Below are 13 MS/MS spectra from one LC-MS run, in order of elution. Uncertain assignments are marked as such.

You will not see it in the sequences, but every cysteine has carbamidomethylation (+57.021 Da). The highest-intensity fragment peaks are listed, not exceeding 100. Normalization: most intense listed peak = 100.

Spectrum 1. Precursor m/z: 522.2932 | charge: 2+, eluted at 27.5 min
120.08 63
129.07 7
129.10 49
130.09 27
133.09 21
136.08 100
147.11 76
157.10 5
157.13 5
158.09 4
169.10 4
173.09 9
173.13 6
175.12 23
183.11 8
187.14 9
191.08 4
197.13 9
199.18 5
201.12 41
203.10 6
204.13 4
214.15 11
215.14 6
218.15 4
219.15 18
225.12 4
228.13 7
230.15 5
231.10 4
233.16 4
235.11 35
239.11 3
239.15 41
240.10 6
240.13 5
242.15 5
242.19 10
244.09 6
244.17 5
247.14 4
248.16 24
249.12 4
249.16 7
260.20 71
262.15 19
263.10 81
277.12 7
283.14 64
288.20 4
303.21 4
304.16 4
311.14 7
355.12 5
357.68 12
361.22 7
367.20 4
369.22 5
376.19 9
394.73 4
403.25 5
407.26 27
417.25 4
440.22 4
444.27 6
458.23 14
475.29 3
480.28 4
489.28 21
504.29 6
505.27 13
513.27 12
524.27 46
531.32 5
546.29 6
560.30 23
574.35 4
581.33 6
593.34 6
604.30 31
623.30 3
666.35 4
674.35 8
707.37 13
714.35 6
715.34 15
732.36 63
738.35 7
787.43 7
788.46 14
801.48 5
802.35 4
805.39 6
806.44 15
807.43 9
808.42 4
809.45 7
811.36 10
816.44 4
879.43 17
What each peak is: none
Best candidate: not identified
A peptide near this m/z would explain some peaks: YFQDQVSR (2+, m/z 521.75): y1+ 175.12, y2+ 262.15, b2+ 311.14, y3+ 361.22, y4+ 489.28, y5+ 604.30, y6+ 732.36, y7+ 879.43

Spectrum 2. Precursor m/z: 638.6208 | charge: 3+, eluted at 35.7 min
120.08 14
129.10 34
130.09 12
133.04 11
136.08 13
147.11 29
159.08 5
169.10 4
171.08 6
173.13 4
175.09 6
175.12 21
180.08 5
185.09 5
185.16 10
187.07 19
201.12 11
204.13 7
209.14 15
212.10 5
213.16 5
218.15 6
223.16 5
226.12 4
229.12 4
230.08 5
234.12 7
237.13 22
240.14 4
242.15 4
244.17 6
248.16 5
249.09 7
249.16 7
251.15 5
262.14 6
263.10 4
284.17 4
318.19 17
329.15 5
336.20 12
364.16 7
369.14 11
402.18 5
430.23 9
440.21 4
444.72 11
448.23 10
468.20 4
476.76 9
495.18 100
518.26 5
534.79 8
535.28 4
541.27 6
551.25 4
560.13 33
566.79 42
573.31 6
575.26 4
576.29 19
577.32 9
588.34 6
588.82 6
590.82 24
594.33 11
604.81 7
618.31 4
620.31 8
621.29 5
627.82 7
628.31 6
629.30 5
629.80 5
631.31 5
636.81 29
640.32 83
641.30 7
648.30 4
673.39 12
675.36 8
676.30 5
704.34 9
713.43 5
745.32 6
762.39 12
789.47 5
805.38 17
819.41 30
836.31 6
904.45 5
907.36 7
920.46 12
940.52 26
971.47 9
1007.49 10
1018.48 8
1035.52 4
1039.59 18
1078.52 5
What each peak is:
* 133.04 = imm. C(cam)
* 175.12 = y1+
* 448.23 = y3+
* 576.29 = y4+
* 648.30 = a6+
* 675.36 = y5+
* 676.30 = b6+
* 762.39 = y6+
* 819.41 = y7+
* 907.36 = b8+
* 920.46 = y8+
* 1007.49 = y9+
* 1078.52 = y10+
Best candidate: KM(ox)DPSTCASTGSVQWSR [90%]
Mods: oxidation on M2; Elemental formula: C77H124N24O29S2; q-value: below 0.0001

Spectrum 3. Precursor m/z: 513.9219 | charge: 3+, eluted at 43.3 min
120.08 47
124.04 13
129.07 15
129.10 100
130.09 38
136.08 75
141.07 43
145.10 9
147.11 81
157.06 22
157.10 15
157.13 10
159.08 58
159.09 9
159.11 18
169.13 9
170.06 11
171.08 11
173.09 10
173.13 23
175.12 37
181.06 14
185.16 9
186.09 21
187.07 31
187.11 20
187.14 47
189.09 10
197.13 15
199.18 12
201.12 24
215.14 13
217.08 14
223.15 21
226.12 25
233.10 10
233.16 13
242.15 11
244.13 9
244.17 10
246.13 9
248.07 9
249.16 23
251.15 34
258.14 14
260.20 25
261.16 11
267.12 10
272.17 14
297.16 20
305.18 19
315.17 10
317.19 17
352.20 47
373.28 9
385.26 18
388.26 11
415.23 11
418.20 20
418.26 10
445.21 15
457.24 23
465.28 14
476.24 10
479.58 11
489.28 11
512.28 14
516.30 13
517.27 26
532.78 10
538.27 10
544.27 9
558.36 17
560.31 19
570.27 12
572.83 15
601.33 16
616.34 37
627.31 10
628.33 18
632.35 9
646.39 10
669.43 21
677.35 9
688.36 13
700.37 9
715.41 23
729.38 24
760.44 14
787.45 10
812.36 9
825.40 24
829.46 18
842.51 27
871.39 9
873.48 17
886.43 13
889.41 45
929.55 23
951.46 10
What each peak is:
* 129.10 = y1-H2O+
* 130.09 = y1-NH3+
* 147.11 = y1+
* 159.08 = a2+
* 187.07 = b2+
* 244.17 = y2+
* 415.23 = y4+
* 445.21 = y8++
* 538.27 = b5+
* 544.27 = y5+
* 570.27 = y10++
* 627.31 = y6-CH4SO+
* 677.35 = y12++
* 871.39 = y8-H2O+
* 889.41 = y8+
Best candidate: GETIHIPTM(ox)ENGPK [99%]
Mods: oxidation on M9; Elemental formula: C65H106N18O23S; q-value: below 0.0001

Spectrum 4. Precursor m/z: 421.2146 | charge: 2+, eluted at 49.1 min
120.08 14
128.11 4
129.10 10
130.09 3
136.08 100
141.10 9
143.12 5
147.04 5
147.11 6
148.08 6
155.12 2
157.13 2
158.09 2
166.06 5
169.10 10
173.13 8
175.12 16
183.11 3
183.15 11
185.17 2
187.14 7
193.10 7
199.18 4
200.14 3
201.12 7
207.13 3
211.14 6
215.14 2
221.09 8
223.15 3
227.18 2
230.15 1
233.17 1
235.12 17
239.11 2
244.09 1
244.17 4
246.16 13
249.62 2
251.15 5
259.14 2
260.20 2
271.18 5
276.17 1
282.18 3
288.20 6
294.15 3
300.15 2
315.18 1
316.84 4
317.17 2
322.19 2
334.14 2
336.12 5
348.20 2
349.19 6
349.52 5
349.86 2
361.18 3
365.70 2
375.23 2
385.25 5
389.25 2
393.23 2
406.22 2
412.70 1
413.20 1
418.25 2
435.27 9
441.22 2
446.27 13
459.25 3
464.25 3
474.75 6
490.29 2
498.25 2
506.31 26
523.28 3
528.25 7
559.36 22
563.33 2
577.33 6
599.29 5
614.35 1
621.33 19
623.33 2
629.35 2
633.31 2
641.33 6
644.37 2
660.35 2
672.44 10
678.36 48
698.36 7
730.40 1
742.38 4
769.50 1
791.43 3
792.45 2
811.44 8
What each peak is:
* 120.08 = imm. F
* 136.08 = imm. Y
* 158.09 = y1-NH3+
* 175.12 = y1+
* 193.10 = a2+
* 221.09 = b2+
* 244.09 = internal GDA
* 271.18 = y2-NH3+
* 288.20 = y2+
* 334.14 = internal DAF
* 336.12 = b3+
* 412.70 = prec-NH3++
* 413.20 = prec-NH3++ iso1
* 418.25 = y3-NH3+
* 435.27 = y3+
* 506.31 = y4+
* 621.33 = y5+
* 660.35 = y6-H2O+
* 678.36 = y6+
Best candidate: YGDAFIR [99%]
Mods: none; Elemental formula: C39H56N10O11; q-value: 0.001
Probably co-isolated: VTISFM(ox)K (2+, m/z 421.23): y1+ 147.11, b2+ 201.12, y2+ 294.15, y3+ 441.22, y4+ 528.25, y5+ 641.33, y6+ 742.38

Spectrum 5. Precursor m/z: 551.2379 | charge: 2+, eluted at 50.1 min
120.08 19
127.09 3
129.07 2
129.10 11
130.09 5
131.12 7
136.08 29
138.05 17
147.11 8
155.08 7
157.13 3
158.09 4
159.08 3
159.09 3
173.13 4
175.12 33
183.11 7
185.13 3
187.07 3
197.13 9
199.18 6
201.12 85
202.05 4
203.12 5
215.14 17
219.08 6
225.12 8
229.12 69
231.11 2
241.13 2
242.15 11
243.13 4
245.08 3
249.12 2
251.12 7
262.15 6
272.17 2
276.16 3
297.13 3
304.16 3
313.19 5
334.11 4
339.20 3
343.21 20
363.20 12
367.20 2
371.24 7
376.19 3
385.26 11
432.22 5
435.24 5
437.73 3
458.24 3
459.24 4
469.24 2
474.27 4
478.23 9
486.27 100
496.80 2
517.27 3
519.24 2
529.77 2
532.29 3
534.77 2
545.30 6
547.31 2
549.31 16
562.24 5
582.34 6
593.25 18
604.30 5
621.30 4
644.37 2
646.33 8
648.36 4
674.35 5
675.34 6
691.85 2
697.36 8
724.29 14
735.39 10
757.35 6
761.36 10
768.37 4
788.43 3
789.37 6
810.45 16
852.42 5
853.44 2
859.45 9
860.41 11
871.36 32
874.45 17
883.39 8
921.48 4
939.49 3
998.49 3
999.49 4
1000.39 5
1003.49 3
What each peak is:
* 120.08 = imm. F
* 136.08 = imm. Y
* 155.08 = b2-CH4SO+
* 158.09 = y1-NH3+
* 175.12 = y1+
* 219.08 = b2+
* 334.11 = b3+
* 343.21 = y3+
* 458.24 = y4+
* 519.24 = prec-CH4SO++
* 621.30 = y5+
* 768.37 = y6+
* 883.39 = y7+
Best candidate: AM(ox)DFYDPAR [90%]
Mods: oxidation on M2; Elemental formula: C48H68N12O16S; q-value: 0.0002
Probably co-isolated: VELDNM(ox)PLR (2+, m/z 551.78): b2+ 229.12, y3+ 385.26, y5+ 646.33, y6+ 761.36, y7+ 874.45, y8+ 1003.49

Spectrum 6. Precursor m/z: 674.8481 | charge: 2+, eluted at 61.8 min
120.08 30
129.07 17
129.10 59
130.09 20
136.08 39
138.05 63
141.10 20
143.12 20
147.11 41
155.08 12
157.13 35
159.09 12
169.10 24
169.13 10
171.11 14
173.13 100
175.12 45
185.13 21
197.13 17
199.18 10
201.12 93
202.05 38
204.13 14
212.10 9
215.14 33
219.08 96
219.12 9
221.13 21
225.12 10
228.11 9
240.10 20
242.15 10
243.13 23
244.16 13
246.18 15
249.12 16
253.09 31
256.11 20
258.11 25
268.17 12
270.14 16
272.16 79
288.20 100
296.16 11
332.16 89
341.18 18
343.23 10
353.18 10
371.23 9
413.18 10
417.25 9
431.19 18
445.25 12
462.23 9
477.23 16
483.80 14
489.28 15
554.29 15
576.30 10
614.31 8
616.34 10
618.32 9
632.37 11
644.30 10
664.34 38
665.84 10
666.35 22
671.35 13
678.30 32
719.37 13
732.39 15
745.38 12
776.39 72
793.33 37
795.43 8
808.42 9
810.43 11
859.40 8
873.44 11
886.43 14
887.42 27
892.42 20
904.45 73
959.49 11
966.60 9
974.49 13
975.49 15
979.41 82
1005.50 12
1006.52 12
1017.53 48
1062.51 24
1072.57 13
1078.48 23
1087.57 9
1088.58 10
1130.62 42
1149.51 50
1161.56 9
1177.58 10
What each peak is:
* 155.08 = b2-CH4SO+
* 175.12 = y1+
* 219.08 = b2+
* 268.17 = b3-CH4SO+
* 332.16 = b3+
* 417.25 = a4+
* 445.25 = b4+
* 489.28 = y4+
* 618.32 = y5+
* 665.84 = prec-H2O++
* 719.37 = y6+
* 776.39 = y7+
* 886.43 = y8-H2O+
* 887.42 = y8-NH3+
* 904.45 = y8+
* 1017.53 = y9+
* 1130.62 = y10+
Best candidate: AM(ox)LLQGTESLNR [99%]
Mods: oxidation on M2; Elemental formula: C55H97N17O20S; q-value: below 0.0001

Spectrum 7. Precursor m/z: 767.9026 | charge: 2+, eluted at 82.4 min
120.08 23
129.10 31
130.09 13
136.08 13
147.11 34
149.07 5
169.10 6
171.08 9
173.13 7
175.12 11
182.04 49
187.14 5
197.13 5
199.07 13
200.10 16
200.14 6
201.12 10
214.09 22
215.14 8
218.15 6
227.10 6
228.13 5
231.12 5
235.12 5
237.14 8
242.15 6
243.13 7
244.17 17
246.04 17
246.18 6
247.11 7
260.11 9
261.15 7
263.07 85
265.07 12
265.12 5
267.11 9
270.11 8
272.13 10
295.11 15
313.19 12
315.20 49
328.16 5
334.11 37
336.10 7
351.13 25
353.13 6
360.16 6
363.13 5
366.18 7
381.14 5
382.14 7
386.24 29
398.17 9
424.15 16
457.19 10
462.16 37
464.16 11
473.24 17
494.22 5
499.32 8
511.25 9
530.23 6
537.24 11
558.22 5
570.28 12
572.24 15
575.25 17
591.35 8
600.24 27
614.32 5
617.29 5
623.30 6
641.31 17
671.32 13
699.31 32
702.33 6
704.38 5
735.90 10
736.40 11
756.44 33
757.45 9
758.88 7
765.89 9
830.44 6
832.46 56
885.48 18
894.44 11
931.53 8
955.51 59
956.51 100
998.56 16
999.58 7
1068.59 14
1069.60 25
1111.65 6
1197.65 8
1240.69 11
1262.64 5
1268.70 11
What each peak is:
* 120.08 = imm. F
* 129.10 = y1-H2O+
* 130.09 = y1-NH3+
* 147.11 = y1+
* 295.11 = b2+
* 360.16 = b3-CH4SO+
* 424.15 = b3+
* 473.24 = b4-CH4SO+
* 537.24 = b4+
* 735.90 = prec-CH4SO++
* 736.40 = prec-CH4SO++ iso1
* 756.44 = y6+
* 885.48 = y7+
* 998.56 = y8+
* 1111.65 = y9+
* 1240.69 = y10+
Best candidate: FM(ox)ELLEPLNERK [90%]
Mods: oxidation on M2; Elemental formula: C68H111N17O21S; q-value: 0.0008

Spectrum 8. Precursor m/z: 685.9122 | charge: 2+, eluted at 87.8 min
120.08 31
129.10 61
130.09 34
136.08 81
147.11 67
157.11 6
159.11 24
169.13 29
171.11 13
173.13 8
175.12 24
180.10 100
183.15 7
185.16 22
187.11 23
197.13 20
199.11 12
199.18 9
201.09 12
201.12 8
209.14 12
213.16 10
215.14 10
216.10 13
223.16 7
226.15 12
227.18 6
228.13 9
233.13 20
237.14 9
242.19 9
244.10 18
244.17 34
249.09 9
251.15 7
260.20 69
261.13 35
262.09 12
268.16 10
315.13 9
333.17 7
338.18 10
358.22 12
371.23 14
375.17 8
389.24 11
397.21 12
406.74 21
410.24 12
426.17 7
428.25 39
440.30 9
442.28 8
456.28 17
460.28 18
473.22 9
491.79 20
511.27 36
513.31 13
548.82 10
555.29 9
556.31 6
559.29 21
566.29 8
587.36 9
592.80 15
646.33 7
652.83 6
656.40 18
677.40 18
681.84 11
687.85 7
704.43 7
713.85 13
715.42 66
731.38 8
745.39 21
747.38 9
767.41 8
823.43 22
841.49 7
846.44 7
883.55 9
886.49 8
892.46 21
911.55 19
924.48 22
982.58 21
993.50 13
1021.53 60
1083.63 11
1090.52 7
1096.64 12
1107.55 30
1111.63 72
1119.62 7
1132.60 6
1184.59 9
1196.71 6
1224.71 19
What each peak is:
* 120.08 = imm. F
* 129.10 = y1-H2O+
* 130.09 = y1-NH3+
* 147.11 = y1+
* 242.19 = y2-H2O+
* 260.20 = y2+
* 268.16 = internal PVA
* 358.22 = b6++
* 371.23 = y3-H2O+
* 389.24 = y3+
* 397.21 = internal PVAE
* 406.74 = b7++
* 440.30 = b4+
* 456.28 = b8++
* 460.28 = y4+
* 491.79 = b9++
* 587.36 = b5+
* 656.40 = y6+
* 677.40 = prec-NH3++
* 715.42 = b6+
* 883.55 = a8+
* 911.55 = b8+
* 982.58 = b9+
* 1083.63 = a10+
* 1111.63 = b10+
* 1196.71 = y11-H2O+
* 1224.71 = b11+
Best candidate: RALVFQPVAELK [99%]
Mods: none; Elemental formula: C64H107N17O16; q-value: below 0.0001

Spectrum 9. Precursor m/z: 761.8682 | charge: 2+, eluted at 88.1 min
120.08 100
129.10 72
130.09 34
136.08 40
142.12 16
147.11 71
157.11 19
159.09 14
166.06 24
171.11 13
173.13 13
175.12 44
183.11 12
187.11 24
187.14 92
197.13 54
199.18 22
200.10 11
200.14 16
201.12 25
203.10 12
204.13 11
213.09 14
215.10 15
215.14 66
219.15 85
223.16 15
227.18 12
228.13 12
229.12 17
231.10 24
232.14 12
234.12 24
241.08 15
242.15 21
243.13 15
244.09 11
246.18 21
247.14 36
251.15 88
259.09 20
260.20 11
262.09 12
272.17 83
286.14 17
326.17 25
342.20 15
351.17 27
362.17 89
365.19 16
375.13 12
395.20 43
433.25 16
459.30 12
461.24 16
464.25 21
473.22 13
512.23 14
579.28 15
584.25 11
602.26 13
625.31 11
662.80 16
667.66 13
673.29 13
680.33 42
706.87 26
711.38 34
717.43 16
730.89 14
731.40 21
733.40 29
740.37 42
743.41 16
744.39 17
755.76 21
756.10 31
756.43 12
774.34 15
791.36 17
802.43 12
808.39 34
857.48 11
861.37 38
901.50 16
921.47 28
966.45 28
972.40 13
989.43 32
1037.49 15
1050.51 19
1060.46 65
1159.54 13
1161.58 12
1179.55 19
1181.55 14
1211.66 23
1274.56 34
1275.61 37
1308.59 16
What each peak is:
* 129.10 = y1-H2O+
* 130.09 = y1-NH3+
* 147.11 = y1+
* 187.14 = a2+
* 197.13 = b2-H2O+
* 215.14 = b2+
* 286.14 = internal DLG
* 326.17 = b3-H2O+
* 351.17 = y3+
* 461.24 = y8++
* 464.25 = y4+
* 473.22 = b4+
* 579.28 = y5+
* 584.25 = b5-H2O+
* 602.26 = b5+
* 680.33 = y6+
* 744.39 = y7-CH4SO+
* 791.36 = y7-NH3+
* 808.39 = y7+
* 921.47 = y8+
* 1050.51 = y9+
* 1179.55 = y10+
* 1308.59 = y11+
Best candidate: LTEEELQTDLGM(ox)K [99%]
Mods: oxidation on M12; Elemental formula: C63H107N15O26S; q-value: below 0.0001

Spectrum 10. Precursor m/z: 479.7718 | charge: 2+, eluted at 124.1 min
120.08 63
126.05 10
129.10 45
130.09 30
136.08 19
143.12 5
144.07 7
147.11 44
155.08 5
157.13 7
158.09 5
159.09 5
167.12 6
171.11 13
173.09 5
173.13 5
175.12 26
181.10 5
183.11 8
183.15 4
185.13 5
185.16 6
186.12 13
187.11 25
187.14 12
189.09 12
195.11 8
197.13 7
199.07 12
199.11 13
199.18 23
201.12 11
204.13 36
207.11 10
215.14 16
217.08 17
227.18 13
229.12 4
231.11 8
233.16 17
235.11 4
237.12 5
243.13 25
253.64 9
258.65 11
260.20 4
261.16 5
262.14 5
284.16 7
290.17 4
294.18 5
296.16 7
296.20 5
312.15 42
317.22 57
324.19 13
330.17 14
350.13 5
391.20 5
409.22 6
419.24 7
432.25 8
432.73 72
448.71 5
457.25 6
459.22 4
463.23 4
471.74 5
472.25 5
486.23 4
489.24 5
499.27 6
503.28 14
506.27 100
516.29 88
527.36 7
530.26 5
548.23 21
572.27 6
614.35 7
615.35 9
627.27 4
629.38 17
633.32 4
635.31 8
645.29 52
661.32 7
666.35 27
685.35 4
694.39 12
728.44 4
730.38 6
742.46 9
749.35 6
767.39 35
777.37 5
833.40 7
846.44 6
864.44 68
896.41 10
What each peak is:
* 120.08 = imm. F
* 158.09 = y1-NH3+
* 175.12 = y1+
* 189.09 = a2+
* 199.07 = b2-H2O+
* 217.08 = b2+
* 258.65 = y4++
* 312.15 = b3-H2O+
* 330.17 = b3+
* 419.24 = y3+
* 499.27 = y4-NH3+
* 516.29 = y4+
* 629.38 = y5+
* 742.46 = y6+
Best candidate: DTLLPPFR [99%]
Mods: none; Elemental formula: C45H71N11O12; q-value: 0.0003

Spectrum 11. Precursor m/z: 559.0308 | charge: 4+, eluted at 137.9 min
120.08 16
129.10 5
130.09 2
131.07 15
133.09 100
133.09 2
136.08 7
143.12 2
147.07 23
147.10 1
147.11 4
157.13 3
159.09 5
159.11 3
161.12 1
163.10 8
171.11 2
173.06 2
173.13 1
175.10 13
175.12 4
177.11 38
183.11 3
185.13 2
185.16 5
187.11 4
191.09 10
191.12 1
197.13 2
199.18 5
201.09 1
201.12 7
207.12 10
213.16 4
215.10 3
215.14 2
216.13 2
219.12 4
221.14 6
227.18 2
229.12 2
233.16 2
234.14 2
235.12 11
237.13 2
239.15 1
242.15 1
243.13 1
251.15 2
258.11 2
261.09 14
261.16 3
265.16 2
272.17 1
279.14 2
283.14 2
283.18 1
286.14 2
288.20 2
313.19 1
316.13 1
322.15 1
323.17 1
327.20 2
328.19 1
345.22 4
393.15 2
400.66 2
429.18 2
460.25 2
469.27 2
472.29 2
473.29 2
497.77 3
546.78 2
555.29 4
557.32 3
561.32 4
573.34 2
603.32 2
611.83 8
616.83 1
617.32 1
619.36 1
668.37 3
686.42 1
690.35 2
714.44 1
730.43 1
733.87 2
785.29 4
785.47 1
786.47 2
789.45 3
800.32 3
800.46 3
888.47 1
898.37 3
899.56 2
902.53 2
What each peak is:
* 175.12 = y1+
* 219.12 = b2-H2O+
* 237.13 = b2+
* 288.20 = y2+
* 345.22 = y3+
* 393.15 = b7++
* 460.25 = y4+
* 469.27 = y8++
* 497.77 = y9++
* 546.78 = y10-NH3++
* 555.29 = y10++
* 573.34 = y5+
* 603.32 = y11-NH3++
* 611.83 = y11++
* 668.37 = y12++
* 686.42 = y6+
* 785.29 = b7+
* 800.46 = y7+
* 898.37 = b8+
Best candidate: VHNGM(ox)DDLILDGHNILDGLR [90%]
Mods: oxidation on M5; Elemental formula: C94H153N29O32S; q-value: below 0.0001

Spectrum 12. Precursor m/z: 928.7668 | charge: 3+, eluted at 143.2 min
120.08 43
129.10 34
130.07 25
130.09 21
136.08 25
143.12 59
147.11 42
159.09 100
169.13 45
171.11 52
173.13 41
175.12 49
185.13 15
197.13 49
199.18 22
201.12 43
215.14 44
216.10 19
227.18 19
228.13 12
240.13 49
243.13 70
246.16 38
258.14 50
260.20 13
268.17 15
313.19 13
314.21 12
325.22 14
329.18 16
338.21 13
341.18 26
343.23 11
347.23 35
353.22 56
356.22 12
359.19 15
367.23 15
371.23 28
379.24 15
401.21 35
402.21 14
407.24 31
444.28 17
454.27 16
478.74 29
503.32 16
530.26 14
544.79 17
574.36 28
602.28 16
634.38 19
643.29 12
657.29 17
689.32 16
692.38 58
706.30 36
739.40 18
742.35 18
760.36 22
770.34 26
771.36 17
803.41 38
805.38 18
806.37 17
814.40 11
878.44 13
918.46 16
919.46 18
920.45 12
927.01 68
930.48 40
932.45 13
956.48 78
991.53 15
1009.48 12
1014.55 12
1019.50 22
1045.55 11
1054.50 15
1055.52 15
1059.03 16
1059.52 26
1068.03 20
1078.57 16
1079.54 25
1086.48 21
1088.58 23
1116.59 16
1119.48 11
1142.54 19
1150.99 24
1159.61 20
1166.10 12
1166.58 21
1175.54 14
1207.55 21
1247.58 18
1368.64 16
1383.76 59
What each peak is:
* 120.08 = imm. F
* 136.08 = imm. Y
* 143.12 = a2+
* 171.11 = b2+
* 175.12 = y1+
* 240.13 = b3-H2O+
* 258.14 = b3+
* 268.17 = internal PLG
* 314.21 = internal SII
* 338.21 = internal IIE-H2O
* 343.23 = a4+
* 353.22 = b4-H2O+
* 356.22 = internal IIE
* 371.23 = b4+
* 401.21 = y3+
* 402.21 = y6-H2O++
* 530.26 = y4+
* 544.79 = y9++
* 760.36 = y13-NH3++
* 803.41 = y6-H2O+
* 878.44 = y7+
* 991.53 = y8+
* 1086.48 = y18++
* 1088.58 = y9+
* 1150.99 = y19++
* 1159.61 = y10+
* 1175.54 = y20-CH4SO++
* 1207.55 = y20++
Best candidate: AVSIIECDM(ox)NVDFDAPLGYKEPER [99%]
Mods: oxidation on M9; Elemental formula: C120H186N30O42S2; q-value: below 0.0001

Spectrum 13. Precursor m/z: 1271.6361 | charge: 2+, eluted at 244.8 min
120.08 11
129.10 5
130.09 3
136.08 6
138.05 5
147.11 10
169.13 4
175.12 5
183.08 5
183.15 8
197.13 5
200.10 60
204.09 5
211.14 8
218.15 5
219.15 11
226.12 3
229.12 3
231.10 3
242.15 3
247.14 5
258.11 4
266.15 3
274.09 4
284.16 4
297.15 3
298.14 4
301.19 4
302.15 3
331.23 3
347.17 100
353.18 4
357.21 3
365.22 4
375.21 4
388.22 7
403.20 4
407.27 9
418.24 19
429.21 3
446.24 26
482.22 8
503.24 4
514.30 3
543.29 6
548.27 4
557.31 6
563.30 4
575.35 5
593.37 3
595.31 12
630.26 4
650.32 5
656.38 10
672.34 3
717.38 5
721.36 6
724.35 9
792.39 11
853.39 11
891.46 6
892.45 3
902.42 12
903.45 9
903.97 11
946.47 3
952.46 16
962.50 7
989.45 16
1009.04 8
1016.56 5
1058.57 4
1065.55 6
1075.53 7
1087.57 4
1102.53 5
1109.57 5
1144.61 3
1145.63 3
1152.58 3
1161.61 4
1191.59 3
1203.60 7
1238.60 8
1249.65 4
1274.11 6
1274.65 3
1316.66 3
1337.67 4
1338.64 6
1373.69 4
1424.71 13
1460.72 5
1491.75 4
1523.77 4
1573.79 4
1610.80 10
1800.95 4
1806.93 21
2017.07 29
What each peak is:
* 129.10 = y1-H2O+
* 130.09 = y1-NH3+
* 147.11 = y1+
* 242.15 = b2+
* 353.18 = b3-NH3+
* 482.22 = b4-NH3+
* 548.27 = y5+
* 595.31 = b5-NH3+
* 650.32 = y12-NH3++
* 724.35 = b6-NH3+
* 853.39 = b7-NH3+
* 892.45 = y17-H2O++
* 902.42 = y8+
* 952.46 = b8-NH3+
* 989.45 = y9+
* 1065.55 = b9-NH3+
* 1102.53 = y10+
* 1152.58 = b10-NH3+
* 1203.60 = y11+
* 1316.66 = y12+
* 1373.69 = y13+
* 1460.72 = y14+
* 1573.79 = y15+
Best candidate: QIQELEEVLSGLTLSPEQGTNEK [90%]
Mods: none; Elemental formula: C108H180N28O42; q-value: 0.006

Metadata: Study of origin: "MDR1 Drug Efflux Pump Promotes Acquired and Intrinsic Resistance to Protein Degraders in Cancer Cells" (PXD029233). The sample analysed here came from Homo sapiens. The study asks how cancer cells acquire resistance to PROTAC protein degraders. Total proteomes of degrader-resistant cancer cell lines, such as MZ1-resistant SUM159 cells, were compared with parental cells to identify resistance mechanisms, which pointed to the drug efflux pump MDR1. Cells lysed in HEPES/4% SDS; LysC and trypsin digestion; C18 and PGC cleanup; label-free nanoLC on a 50 cm C18 column with a 305 min gradient; Q Exactive or Q Exactive Plus, top-15 data-dependent acquisition. The sample: strain: SUM159; material: cancer cells; resistance: MZ1-resistant; extract: total proteome. Proteins were subjected to digestion with trypsin. Note that fragmentation was by HCD.